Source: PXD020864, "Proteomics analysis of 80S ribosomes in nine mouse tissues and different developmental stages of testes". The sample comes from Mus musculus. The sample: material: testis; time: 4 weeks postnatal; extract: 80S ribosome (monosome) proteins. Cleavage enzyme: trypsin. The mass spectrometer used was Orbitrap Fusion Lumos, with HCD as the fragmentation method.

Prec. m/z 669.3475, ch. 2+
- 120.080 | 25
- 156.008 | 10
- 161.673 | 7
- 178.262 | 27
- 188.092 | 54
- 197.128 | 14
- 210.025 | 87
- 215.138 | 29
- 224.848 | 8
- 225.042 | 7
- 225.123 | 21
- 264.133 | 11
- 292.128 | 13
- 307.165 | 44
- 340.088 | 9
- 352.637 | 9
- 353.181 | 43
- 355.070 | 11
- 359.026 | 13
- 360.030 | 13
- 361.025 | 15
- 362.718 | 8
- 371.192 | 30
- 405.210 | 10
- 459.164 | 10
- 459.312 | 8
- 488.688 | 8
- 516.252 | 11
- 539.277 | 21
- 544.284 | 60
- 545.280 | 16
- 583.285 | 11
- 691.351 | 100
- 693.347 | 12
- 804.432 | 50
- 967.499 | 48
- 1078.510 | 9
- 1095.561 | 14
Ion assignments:
imm(F): 120.080
a2: 215.138
b2-H2O: 225.123
y5-NH3++: 264.133
internal QY: 292.128
b3-H2O: 353.181
b3: 371.192
internal IQY: 405.210
y9-H2O++: 539.277
y5: 544.284
y6: 691.351
y7: 804.432
y8: 967.499
y9: 1095.561
Leading candidate: EIQYIFPNASR
Probability: 99%
Mass error: +2.2 ppm; Matched intensity: 53%; Backbone bonds with an ion: 5 of 10; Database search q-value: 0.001; Precursor neutral mass: 1336.680 Da; Order not shown by the fragments: E1-I2, P7-R11